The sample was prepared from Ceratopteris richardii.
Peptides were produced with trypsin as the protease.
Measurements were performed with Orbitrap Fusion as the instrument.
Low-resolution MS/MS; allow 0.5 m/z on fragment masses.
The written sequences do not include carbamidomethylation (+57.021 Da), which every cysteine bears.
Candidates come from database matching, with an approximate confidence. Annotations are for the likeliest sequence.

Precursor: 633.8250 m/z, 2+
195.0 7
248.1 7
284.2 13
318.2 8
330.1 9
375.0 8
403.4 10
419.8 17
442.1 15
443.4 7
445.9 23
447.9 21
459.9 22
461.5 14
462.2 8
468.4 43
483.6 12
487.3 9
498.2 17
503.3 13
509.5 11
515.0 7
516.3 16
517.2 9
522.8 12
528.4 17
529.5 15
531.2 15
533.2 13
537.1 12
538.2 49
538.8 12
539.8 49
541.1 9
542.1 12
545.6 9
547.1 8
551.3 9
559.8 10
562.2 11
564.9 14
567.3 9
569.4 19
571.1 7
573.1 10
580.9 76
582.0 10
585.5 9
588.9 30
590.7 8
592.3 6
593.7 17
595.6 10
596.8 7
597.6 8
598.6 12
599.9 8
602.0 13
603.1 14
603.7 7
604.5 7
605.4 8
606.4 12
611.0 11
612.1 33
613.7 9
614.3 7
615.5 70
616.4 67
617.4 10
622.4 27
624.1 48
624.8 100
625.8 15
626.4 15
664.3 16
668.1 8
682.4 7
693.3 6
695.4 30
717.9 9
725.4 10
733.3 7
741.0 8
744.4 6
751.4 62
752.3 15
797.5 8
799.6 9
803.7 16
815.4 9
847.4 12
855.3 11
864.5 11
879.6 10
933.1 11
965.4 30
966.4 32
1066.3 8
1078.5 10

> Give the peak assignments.
248.1: y2 | 284.2: b3-18 | 403.4: b4 | 498.2: b5-18 | 516.3: b5 | 539.8: y10^2 | 624.8: p-18^2 | 664.3: y6 | 733.3: y7-18 | 751.4: y7 | 752.3: y7+i | 815.4: b8-18 | 864.5: y8 | 965.4: y9 | 1078.5: y10

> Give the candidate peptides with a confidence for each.
STITISTEADTK, 99%

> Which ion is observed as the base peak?
The peak at m/z 624.8 is p-18^2: the whole peptide after loss of water.

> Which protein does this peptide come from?
Uncharacterized protein (KP509_36G010700, A0A8T2QB26), residues 248 to 259.

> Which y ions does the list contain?
y2, y6, y7, y8, y9 and y10.